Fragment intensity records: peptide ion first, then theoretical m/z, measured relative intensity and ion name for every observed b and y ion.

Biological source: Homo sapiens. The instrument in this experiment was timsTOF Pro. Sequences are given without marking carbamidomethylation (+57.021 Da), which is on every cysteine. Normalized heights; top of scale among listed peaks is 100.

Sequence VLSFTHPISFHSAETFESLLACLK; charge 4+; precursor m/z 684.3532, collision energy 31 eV
213.16; 80 (b2) / 300.19; 52 (b3) /
359.22; 83 (y6²⁺) / 420.23; 56 (y3) /
448.26; 55 (b8²⁺) / 491.26; 100 (y4) /
540.79; 38 (y9²⁺) / 548.31; 36 (b5) /
604.35; 79 (y5) / 633.84; 63 (b11²⁺) /
655.84; 63 (y11²⁺) / 677.35; 90 (b12²⁺) /
685.37; 35 (b6) / 717.43; 85 (y6) /
777.39; 41 (b14²⁺) / 782.42; 27 (b7) /
804.46; 98 (y7) / 827.91; 16 (b15²⁺) /
901.45; 13 (b16²⁺) / 920.45; 32 (y16²⁺) /
933.51; 31 (y8) / 965.97; 45 (b17²⁺) /
1009.49; 52 (b18²⁺) / 1025.52; 22 (y18²⁺) /
1122.57; 56 (b20²⁺) / 1310.67; 31 (y11)

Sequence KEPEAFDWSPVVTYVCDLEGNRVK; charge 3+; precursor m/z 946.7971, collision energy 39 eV
484.24; 88 (b4) / 516.33; 53 (y4) /
555.28; 50 (b5) / 573.35; 21 (y5) /
594.27; 100 (b10²⁺) / 595.30; 60 (y10²⁺) /
676.84; 80 (y11²⁺) / 702.35; 77 (b6) /
702.39; 9 (y6) / 727.36; 47 (y12²⁺) /
743.86; 71 (b13²⁺) / 815.47; 67 (y7) /
817.37; 35 (b7) / 874.93; 88 (b15²⁺) /
1011.51; 31 (y17²⁺) / 1012.46; 53 (b17²⁺) /
1090.48; 22 (b9) / 1090.53; 34 (y9) /
1178.08; 65 (y20²⁺) / 1291.12; 8 (y22²⁺) /
1352.66; 30 (y11)

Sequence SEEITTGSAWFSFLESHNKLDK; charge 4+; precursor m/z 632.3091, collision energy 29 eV
346.12; 51 (b3) / 375.22; 59 (y3) /
421.23; 78 (y7²⁺) / 459.21; 40 (b4) /
485.75; 100 (y8²⁺) / 560.26; 26 (b5) /
615.83; 80 (y10²⁺) / 617.36; 37 (y5) /
659.34; 83 (y11²⁺) / 661.30; 37 (b6) /
718.33; 44 (b7) / 732.88; 69 (y12²⁺) /
754.42; 44 (y6) / 805.36; 37 (b8) /
825.92; 41 (y13²⁺) / 841.45; 36 (y7) /
861.44; 66 (y14²⁺) / 876.39; 61 (b9) /
904.95; 36 (y15²⁺) / 933.46; 52 (y16²⁺) /
970.50; 35 (y8) / 983.99; 49 (y17²⁺) /
1034.51; 85 (y18²⁺)

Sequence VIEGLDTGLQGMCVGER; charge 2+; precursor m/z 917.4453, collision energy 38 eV
342.20; 73 (b3) / 361.18; 77 (y3) /
399.22; 44 (b4) / 460.25; 100 (y4) /
512.31; 49 (b5) / 620.28; 30 (y5) /
627.33; 46 (b6) / 728.38; 29 (b7) /
751.32; 60 (y6) / 785.40; 59 (b8) /
808.34; 54 (y7) / 898.49; 22 (b9) /
936.40; 29 (y8) / 1026.55; 25 (b10) /
1106.51; 74 (y10) / 1207.56; 29 (y11) /
1322.58; 47 (y12) / 1435.67; 20 (y13)